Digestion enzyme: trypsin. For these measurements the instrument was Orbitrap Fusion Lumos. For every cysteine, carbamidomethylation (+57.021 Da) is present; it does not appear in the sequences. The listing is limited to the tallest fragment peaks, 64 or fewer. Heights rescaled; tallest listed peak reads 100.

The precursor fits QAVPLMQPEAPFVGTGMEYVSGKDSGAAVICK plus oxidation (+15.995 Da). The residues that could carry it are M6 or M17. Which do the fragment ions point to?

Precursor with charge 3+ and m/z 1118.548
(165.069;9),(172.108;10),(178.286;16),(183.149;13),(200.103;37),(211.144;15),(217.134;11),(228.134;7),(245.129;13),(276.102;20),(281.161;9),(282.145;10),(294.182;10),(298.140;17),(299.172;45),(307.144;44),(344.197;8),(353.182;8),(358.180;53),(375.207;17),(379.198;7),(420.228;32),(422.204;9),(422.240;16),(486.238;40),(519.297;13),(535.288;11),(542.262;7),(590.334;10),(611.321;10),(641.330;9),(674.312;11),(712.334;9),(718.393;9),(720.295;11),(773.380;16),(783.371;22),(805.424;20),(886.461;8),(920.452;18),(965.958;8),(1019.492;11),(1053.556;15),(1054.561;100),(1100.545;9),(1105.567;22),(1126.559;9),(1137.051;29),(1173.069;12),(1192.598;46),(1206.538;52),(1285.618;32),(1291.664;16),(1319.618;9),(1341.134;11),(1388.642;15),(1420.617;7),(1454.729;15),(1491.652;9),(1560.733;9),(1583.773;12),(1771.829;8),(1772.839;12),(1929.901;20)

The modified site is M6, giving QAVPLM[Oxidation]QPEAPFVGTGMEYVSGKDSGAAVICK. Ion(s) y22^2 at 1137.051, y25^2 at 1285.618 and y19 at 1929.901: match for M6, no match for M17.

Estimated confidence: firm
Annotation:
ion	m/z
a2	172.108
int(PL-28)	183.149
b2	200.103
int(PL)	211.144
int(PF-28)	217.134
int(PF)	245.129
int(M[Oxidation]Q)	276.102
b3-18	281.161
b3-17	282.145
int(PEA)	298.140
b3	299.172
y2	307.144
int(PFV)	344.197
int(PLM[Oxidation])	358.180
b4-17	379.198
y3	420.228
int(PLM[Oxidation]Q)	486.238
y4	519.297
int(PEAPF)	542.262
y5	590.334
int(PEAPFV)	641.330
int(PLM[Oxidation]QPE)	712.334
y7	718.393
y8	805.424
y9	920.452
y11	1105.567
y22^2	1137.051
y12	1192.598
y25^2	1285.618
y13	1291.664
y26-17^2	1341.134
y14	1454.729
y15	1583.773
y17	1771.829
y17 iso1	1772.839
y19	1929.901